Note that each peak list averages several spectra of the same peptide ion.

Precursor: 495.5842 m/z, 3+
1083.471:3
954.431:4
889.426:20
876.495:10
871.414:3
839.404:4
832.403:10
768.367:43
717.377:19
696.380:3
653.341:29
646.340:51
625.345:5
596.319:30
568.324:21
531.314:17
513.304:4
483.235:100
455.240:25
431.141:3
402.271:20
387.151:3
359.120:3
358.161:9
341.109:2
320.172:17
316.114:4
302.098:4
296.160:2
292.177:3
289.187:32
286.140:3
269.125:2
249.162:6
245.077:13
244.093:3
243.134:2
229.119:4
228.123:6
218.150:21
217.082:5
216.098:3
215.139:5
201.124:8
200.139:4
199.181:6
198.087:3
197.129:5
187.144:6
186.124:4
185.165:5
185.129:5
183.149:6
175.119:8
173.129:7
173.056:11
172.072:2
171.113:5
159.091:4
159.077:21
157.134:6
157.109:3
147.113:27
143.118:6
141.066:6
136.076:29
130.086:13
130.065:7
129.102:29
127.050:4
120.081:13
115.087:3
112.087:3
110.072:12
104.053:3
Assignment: RYYLGN(+0.98)ADEIAAK (99%)
Modified residues: deamidation on N6 | Elemental formula: C66H101N17O22 | Theoretical neutral mass: 1483.7307 Da | Explained intensity: 80% | Bonds covered: 11 of 12 | Protein: 2,3-bisphosphoglycerate-dependent phosphoglycerate mutase (gpmA, P62707) | Location: 227-239 | Order not shown by the fragments: R1-Y2
Assignments:
112.087 immonium R-NH3
129.102 y1-H2O
130.086 y1-NH3
136.076 immonium Y
143.118 int(LG-CO)
147.113 y1
157.134 int(IA-CO)
171.113 int(LG)
173.056 int(GN(+0.98))
185.129 int(IA)
200.139 y2-H2O
201.124 y2-NH3
215.139 int(EI-CO)
217.082 int(DE-CO)
218.150 y2
243.134 int(EI)
244.093 int(GN(+0.98)A)
245.077 int(DE)
286.140 int(LGN(+0.98))
289.187 y3
292.177 a2
302.098 int(N(+0.98)AD)
316.114 int(ADE)
320.172 b2
358.161 int(DEI)
359.120 int(GN(+0.98)AD)
402.271 y4
431.141 int(N(+0.98)ADE)
455.240 a3
483.235 b3
513.304 y5-H2O
531.314 y5
568.324 a4
596.319 b4
625.345 a5
646.340 y6
653.341 b5
717.377 y7
768.367 b6
832.403 y8
839.404 b7
871.414 y9-H2O
889.426 y9
954.431 b8
1083.471 b9

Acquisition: The sample derives from Escherichia coli. The method of fragmentation was HCD.